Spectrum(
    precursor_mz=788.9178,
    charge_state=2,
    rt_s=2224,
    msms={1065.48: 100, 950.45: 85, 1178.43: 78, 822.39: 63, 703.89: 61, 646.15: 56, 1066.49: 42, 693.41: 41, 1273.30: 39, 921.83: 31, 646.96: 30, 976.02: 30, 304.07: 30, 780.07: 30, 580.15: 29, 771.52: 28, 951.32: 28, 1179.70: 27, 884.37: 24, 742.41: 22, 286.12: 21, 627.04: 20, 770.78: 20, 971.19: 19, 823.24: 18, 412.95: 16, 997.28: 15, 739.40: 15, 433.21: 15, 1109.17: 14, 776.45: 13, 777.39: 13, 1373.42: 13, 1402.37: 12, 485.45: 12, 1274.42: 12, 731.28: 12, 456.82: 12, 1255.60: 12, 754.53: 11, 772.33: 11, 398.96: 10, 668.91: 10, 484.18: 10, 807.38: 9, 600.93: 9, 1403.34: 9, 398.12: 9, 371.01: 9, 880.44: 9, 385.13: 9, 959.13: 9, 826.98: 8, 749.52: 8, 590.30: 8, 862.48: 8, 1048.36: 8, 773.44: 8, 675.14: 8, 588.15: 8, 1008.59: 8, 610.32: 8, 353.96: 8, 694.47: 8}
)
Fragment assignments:
- y2, 304.07
- y3, 433.21
- y4, 580.15
- y5, 693.41
- y6, 822.39
- y7, 950.45
- y8, 1065.48
- y9, 1178.43
- y10++, 646.15
- y11++, 703.89
- y12++, 739.40
- b3, 286.12
- b4, 398.96
- b8, 884.37
- b9, 997.28
- y8-NH3, 1048.36
- b6-NH3, 610.32
- b11-H2O, 1255.60
- a4, 371.01
- a5, 484.18
- prec-H2O++, 780.07
- y5 isotope, 694.47
- y6 isotope, 823.24
- y7 isotope, 951.32
- y8 isotope, 1066.49
Rank 1: VADLLDKEIFEER (firm)
PTMs: none
Monoisotopic mass: 1575.8144 Da
Cleavages seen: 11 of 12
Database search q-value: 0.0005
Source protein: Adenylosuccinate synthetase (purA, A0A2T5IIK4)
Position in protein: 147-159
Protein's organism: Trichococcus patagoniensis

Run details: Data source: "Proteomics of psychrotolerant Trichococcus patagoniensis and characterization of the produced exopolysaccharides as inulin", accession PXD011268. Biological source: Trichococcus patagoniensis. Cells lysed by French press; 40 µg protein run briefly on SDS gel, Coomassie stained, reduced and carbamidomethylated, cut into 4 slices, in-gel trypsin digestion; nanoLC–LTQ-Orbitrap XL MS/MS. Sample details: strain: DSM 18806T; material: cells; treatment: growth at 30 °C; extract: French press lysate, in-gel tryptic digest; fraction: gel slice b. Proteins were cut into peptides with trypsin. Fragmentation | CID. Low-resolution MS/MS; allow 0.5 m/z on fragment masses.